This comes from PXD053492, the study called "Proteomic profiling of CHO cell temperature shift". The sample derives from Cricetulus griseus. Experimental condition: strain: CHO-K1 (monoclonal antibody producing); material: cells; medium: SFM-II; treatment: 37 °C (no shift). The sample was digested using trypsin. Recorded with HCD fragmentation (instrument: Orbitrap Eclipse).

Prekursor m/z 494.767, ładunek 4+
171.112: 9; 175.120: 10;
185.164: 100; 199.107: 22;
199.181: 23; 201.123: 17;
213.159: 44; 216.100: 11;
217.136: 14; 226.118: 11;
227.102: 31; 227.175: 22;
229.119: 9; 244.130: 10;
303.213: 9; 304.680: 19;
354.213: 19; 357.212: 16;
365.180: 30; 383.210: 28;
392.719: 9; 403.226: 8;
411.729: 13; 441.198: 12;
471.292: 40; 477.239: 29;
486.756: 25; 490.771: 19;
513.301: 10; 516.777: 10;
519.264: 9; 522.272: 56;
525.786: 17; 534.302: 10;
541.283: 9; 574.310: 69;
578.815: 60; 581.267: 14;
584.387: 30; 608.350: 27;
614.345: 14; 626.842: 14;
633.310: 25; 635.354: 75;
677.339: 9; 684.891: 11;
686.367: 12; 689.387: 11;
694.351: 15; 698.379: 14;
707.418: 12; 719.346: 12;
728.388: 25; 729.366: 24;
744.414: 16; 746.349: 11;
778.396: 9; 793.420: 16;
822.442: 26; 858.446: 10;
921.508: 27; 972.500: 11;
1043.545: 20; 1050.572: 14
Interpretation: GLKVDTNTPEVDVHGPGLK
Estimated confidence: firm
Modified residues: none
Observed mass: 1975.039 Da
Annotation:
171.112  b2
304.680  y6++
354.213  y7++
383.210  y11+++
411.729  y8++
441.198  internal PEVD
471.292  y5
513.301  b5
516.777  y10-H2O++
519.264  b10-H2O++
525.786  y10++
574.310  y11++
608.350  y6
614.345  b6
707.418  y7
728.388  b7
822.442  y8
921.508  y9
1050.572  y10